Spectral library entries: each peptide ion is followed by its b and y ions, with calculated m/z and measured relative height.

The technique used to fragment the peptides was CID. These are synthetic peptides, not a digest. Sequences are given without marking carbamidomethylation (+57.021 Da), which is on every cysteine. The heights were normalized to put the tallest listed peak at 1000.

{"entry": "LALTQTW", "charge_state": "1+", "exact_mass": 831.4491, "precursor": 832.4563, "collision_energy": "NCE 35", "ms2": [[298.213, 30, "b3"], [306.145, 60, "y2"], [399.260, 160, "b4"], [434.203, 130, "y3"], [527.319, 440, "b5"], [535.251, 160, "y4"], [628.366, 1000, "b6"], [648.335, 210, "y5"], [719.372, 20, "y6"]]}

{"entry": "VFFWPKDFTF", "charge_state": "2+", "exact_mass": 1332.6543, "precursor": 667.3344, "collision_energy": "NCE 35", "ms2": [[247.144, 110, "b2"], [267.134, 60, "y2"], [394.213, 190, "b3"], [534.271, 20, "b8²⁺"], [544.266, 270, "y8²⁺"], [580.292, 320, "b4"], [584.795, 200, "b9²⁺"], [617.800, 20, "y9²⁺"], [657.324, 20, "y5"], [677.345, 10, "b5"], [754.377, 1000, "y6"], [920.466, 20, "b7"], [940.456, 320, "y7"], [1067.535, 130, "b8"], [1087.525, 390, "y8"], [1168.583, 320, "b9"]]}

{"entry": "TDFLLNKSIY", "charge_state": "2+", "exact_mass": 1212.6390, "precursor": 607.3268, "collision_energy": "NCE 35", "ms2": [[182.081, 86, "y1"], [295.165, 171, "y2"], [312.671, 200, "y5²⁺"], [416.732, 86, "b7²⁺"], [425.755, 57, "y7²⁺"], [460.248, 286, "b8²⁺"], [499.289, 143, "y8²⁺"], [516.790, 1000, "b9²⁺"], [556.803, 29, "y9²⁺"], [590.318, 114, "b5"], [919.488, 200, "b8"], [997.572, 86, "y8"], [1032.572, 86, "b9"]]}

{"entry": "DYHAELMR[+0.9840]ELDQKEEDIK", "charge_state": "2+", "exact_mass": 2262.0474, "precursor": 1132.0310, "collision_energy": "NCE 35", "ms2": [[375.224, 80, "y3"], [416.156, 180, "b3"], [487.194, 120, "b4"], [504.266, 100, "y4"], [616.236, 190, "b5"], [630.290, 30, "b10²⁺"], [633.309, 190, "y5"], [702.354, 30, "y11²⁺"], [729.320, 290, "b6"], [761.404, 140, "y6"], [860.361, 450, "b7"], [889.463, 850, "y7"], [924.456, 100, "y15²⁺"], [944.923, 30, "b15²⁺"], [1002.436, 630, "b16²⁺"], [1004.490, 360, "y8"], [1017.446, 40, "b8"], [1058.978, 70, "b17²⁺"], [1074.518, 260, "y17²⁺"], [1117.573, 270, "y9"], [1146.488, 120, "b9"], [1246.616, 1000, "y10"], [1259.573, 100, "b10"], [1374.599, 490, "b11"], [1403.701, 30, "y11"], [1502.658, 20, "b12"], [1534.742, 40, "y12"], [1630.753, 50, "b13"], [1647.826, 20, "y13"], [1759.796, 100, "b14"], [1776.868, 30, "y14"], [1847.906, 40, "y15"]]}